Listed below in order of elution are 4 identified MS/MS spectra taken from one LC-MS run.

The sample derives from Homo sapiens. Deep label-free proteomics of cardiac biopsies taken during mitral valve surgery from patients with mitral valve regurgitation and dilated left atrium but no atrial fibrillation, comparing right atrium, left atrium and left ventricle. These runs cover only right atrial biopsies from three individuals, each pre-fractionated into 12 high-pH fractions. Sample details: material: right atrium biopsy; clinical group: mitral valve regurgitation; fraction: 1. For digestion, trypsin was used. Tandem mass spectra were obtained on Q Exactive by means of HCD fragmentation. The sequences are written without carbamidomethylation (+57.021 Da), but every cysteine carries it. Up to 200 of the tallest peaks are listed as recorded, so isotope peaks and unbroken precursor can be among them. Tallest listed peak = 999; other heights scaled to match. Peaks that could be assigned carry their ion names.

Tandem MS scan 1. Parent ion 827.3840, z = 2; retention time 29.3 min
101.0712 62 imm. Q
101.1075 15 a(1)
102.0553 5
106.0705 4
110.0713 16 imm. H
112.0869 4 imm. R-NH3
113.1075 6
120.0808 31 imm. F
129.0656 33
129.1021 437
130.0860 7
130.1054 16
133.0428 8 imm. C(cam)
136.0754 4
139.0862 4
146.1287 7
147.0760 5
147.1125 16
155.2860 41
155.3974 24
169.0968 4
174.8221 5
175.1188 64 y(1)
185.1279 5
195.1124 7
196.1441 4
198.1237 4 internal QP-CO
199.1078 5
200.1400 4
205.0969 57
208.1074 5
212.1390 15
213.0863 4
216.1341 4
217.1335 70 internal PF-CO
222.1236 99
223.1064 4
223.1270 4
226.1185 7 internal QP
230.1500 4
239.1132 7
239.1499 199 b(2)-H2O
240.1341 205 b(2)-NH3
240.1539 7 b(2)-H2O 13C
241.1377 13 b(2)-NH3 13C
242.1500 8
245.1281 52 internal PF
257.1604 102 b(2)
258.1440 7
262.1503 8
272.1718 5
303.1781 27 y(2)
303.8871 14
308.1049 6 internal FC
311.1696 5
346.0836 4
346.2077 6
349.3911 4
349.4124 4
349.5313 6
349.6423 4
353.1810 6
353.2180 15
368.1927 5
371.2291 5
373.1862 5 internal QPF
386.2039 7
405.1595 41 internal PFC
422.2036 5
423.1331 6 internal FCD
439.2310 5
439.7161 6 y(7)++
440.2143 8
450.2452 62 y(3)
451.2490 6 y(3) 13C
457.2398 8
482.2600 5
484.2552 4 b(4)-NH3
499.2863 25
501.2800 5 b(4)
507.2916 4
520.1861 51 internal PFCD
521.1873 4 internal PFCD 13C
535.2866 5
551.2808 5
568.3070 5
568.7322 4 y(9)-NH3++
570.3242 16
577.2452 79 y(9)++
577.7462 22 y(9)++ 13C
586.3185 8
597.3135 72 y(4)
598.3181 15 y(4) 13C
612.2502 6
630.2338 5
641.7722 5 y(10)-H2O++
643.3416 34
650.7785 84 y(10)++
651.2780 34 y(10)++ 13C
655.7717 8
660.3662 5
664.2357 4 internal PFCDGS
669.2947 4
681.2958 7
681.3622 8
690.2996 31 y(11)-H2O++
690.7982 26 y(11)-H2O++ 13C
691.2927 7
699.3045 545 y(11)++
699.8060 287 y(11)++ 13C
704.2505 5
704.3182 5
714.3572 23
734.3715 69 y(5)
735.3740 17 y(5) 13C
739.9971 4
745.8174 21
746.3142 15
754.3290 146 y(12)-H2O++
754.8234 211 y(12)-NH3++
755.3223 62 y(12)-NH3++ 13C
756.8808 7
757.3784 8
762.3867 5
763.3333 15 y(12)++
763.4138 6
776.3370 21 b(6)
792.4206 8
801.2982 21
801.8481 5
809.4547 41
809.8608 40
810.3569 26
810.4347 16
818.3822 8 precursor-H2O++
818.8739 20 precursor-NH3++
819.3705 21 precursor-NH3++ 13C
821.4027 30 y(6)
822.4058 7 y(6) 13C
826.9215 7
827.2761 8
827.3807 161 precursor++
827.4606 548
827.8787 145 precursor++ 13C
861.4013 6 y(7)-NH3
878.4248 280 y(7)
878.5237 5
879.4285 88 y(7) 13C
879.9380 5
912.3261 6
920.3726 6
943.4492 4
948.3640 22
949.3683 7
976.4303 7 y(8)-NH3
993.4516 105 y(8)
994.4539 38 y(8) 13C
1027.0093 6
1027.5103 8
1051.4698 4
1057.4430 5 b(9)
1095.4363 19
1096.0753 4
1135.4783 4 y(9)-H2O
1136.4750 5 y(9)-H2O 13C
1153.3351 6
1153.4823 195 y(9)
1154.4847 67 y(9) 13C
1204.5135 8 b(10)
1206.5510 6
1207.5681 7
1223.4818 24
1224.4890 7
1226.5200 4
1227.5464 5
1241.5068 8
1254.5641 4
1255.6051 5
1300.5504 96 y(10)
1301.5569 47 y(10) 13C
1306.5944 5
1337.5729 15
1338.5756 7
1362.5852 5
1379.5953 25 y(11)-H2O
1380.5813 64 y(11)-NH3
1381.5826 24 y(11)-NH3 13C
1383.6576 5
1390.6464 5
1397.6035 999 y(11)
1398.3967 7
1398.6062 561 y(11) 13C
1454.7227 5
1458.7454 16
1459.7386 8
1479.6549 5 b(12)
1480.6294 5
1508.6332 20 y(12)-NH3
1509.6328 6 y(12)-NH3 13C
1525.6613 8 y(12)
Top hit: KQPFCDGSHFFQR (0.99)

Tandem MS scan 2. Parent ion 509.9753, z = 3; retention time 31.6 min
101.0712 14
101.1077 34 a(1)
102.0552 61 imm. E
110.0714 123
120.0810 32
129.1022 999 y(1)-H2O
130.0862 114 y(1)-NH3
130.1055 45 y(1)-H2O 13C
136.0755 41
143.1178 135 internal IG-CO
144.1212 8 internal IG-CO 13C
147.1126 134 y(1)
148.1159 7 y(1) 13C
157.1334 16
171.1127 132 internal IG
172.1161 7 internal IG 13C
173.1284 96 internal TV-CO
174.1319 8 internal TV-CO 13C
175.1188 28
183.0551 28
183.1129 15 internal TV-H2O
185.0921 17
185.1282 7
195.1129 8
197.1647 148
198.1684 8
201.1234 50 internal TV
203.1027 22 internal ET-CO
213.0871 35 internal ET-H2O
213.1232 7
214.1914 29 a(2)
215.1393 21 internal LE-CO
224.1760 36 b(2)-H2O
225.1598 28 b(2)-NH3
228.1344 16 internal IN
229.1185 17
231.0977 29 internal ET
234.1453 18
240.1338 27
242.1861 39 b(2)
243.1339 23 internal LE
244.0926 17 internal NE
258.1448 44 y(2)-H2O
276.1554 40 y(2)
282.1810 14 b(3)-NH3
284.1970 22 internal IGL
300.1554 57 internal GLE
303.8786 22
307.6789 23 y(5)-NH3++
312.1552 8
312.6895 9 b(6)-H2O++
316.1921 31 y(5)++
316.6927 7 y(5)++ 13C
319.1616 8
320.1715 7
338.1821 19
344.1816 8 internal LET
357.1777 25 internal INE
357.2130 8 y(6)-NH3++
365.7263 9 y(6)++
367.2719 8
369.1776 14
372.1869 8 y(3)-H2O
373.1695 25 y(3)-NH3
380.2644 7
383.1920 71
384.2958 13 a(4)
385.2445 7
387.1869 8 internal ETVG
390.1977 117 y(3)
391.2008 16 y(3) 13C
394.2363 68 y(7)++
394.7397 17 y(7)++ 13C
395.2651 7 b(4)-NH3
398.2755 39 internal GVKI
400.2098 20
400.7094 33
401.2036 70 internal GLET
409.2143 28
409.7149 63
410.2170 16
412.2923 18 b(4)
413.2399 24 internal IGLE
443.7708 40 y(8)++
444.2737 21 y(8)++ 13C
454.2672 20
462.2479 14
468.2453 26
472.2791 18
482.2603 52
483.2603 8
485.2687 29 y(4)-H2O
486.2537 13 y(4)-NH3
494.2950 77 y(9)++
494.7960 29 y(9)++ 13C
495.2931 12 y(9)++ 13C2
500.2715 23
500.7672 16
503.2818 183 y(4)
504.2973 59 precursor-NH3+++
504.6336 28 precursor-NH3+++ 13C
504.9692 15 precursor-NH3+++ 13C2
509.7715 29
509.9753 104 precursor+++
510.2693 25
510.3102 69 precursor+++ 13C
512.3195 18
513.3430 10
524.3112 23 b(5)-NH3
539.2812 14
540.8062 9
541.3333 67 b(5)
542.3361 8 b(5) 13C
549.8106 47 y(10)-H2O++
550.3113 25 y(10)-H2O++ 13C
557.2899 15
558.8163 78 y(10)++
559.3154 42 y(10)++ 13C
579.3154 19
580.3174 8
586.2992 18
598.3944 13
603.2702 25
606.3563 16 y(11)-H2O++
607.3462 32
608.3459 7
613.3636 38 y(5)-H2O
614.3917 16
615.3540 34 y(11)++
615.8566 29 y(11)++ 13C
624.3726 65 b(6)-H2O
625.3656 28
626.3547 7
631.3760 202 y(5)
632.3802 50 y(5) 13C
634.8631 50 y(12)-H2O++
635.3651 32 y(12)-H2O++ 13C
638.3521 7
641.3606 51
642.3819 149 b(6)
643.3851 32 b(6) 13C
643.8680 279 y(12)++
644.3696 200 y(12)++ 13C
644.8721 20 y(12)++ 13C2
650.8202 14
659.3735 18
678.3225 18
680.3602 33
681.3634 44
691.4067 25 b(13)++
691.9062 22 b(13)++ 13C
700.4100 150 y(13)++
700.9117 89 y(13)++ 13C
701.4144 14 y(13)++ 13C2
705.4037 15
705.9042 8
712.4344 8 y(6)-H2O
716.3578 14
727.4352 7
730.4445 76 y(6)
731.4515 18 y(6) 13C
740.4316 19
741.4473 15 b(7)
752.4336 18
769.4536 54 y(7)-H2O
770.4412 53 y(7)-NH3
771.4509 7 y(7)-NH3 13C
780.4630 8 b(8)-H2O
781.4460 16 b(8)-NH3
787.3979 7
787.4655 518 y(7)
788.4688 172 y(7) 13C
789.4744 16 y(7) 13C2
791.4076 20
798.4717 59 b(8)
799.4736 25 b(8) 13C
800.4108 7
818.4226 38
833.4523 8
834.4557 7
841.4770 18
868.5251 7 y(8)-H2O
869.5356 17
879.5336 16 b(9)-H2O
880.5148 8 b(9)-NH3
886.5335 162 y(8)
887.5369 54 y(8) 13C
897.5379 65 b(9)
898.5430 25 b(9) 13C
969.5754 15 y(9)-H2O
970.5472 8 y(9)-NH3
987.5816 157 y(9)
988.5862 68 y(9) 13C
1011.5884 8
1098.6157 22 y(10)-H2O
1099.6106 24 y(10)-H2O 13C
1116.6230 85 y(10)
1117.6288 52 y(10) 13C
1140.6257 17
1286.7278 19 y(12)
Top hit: KIGLETVGVKINEK (0.99)

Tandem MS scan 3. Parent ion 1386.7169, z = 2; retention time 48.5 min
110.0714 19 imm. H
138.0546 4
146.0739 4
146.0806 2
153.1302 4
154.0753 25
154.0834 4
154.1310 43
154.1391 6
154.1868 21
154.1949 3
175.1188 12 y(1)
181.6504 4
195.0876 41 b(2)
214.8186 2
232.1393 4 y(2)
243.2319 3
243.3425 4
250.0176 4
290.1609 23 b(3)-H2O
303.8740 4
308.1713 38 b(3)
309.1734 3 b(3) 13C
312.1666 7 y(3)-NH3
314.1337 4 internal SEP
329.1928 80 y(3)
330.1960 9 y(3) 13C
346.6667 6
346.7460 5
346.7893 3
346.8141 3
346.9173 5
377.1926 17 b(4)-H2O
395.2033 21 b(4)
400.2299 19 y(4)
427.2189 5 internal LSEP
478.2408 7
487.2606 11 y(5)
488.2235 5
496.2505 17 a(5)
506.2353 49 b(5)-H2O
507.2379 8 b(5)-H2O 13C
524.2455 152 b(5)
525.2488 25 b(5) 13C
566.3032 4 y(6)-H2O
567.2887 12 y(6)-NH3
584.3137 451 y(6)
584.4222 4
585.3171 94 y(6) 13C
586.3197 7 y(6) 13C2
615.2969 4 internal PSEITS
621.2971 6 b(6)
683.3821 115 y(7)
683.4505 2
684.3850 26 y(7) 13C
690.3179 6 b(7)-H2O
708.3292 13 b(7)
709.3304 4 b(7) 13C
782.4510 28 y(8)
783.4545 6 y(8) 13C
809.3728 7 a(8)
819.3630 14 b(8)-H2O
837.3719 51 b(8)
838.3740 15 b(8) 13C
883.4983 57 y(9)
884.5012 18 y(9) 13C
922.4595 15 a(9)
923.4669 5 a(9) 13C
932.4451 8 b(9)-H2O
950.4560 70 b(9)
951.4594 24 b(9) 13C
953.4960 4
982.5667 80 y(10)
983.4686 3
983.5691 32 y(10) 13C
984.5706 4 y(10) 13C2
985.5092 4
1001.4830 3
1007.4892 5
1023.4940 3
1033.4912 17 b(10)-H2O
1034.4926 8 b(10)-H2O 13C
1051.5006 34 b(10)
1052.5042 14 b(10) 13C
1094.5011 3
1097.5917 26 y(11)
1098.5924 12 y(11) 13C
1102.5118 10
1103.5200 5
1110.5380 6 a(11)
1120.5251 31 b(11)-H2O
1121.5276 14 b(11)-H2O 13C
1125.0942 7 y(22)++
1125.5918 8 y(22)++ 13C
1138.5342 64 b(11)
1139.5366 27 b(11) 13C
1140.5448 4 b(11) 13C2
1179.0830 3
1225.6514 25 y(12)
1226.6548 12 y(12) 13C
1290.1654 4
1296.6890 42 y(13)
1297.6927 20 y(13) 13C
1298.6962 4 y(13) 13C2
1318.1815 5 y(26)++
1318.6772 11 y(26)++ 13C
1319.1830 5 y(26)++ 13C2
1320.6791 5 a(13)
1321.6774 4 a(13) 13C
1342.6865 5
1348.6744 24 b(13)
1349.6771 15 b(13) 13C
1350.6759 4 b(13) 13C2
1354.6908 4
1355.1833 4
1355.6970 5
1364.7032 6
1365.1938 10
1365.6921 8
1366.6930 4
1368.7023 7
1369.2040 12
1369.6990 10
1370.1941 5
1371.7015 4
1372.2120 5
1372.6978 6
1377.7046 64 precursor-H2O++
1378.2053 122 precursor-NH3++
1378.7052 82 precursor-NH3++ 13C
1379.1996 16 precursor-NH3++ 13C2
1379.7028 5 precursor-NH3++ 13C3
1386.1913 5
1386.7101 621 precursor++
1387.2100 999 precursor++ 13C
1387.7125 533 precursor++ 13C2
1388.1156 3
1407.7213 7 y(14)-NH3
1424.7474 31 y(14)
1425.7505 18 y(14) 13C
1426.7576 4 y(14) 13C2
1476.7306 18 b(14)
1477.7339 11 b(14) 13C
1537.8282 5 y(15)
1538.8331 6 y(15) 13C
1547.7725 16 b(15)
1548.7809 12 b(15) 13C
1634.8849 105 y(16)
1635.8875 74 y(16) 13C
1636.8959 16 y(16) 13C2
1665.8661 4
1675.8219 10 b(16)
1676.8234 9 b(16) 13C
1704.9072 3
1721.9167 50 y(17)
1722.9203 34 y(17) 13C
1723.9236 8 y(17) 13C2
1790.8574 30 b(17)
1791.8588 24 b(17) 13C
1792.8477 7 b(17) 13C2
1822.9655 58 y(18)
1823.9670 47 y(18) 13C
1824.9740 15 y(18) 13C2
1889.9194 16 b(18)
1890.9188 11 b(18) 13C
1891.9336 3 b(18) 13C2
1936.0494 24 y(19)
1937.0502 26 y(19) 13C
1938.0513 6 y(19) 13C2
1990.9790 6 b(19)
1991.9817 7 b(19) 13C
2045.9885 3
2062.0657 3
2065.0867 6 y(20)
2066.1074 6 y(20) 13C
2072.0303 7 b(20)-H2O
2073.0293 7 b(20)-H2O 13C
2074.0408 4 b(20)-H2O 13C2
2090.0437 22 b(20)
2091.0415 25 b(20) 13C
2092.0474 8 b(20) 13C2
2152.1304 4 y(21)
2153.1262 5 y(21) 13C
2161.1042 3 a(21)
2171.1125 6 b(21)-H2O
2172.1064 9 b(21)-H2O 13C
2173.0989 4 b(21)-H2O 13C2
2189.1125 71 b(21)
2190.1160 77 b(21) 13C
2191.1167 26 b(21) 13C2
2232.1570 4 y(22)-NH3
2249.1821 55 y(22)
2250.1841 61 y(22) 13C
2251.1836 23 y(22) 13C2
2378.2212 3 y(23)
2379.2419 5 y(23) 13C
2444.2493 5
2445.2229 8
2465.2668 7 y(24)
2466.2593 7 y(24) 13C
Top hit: HGLSEPSEITSPIQAQDVTVVPSAPGR (0.99)

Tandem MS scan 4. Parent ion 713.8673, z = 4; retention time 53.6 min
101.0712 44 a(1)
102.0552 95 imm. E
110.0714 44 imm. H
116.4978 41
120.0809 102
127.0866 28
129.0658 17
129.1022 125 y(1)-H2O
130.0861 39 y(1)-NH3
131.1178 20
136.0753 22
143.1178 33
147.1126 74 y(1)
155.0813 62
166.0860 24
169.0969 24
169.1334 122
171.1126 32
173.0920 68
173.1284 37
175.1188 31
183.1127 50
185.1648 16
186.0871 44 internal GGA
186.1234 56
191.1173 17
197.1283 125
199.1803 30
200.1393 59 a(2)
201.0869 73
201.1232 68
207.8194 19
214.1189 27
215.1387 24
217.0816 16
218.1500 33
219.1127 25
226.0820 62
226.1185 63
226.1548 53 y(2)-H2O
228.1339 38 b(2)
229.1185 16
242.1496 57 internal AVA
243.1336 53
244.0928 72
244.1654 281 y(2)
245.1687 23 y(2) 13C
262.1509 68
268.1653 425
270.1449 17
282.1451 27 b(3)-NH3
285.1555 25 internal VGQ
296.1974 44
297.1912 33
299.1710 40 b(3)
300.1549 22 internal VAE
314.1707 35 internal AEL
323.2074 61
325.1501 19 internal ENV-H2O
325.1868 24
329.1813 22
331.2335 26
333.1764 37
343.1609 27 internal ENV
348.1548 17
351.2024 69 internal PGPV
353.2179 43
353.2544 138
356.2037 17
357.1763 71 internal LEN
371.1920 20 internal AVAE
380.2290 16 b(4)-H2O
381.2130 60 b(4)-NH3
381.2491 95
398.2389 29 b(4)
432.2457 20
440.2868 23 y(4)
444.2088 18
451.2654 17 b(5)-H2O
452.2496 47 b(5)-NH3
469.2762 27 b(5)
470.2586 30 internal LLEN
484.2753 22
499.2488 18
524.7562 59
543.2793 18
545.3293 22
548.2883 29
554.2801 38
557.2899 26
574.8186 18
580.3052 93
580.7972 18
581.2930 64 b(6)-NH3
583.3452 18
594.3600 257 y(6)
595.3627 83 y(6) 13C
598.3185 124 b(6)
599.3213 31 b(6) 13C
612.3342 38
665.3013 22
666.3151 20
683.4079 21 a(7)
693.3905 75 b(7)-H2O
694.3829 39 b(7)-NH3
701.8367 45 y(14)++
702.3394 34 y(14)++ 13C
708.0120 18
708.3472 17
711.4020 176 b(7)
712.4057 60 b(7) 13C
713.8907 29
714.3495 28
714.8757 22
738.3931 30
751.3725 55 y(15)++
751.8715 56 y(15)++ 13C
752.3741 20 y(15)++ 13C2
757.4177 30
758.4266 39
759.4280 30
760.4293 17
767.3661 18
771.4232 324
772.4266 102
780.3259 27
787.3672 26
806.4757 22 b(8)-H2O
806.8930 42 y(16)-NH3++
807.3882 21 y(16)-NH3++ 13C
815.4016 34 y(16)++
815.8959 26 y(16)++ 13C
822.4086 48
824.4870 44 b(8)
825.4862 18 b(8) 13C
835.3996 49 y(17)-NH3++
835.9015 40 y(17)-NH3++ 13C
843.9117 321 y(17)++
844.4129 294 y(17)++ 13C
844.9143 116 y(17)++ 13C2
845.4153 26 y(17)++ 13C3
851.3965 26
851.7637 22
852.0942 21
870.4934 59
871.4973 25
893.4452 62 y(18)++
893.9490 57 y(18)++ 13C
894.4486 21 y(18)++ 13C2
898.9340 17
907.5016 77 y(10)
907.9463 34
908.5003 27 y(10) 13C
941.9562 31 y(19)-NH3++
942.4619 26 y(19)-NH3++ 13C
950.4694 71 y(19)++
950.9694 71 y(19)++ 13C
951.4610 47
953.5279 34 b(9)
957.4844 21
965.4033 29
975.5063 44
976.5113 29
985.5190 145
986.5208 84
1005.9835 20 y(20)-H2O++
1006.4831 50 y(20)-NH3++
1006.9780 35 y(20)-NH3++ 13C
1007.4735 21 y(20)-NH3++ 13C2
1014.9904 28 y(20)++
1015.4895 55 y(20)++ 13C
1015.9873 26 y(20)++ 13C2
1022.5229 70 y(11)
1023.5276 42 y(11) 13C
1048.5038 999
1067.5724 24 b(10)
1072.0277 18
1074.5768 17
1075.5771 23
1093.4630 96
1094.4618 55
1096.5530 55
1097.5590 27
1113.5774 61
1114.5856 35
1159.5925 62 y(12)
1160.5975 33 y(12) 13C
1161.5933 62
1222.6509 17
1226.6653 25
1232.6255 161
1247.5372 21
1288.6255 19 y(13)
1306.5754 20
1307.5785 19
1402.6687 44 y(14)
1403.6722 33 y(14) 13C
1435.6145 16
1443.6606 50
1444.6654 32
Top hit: QVAVAELLENVGQVNEHDGGAQPGPVPK (0.99)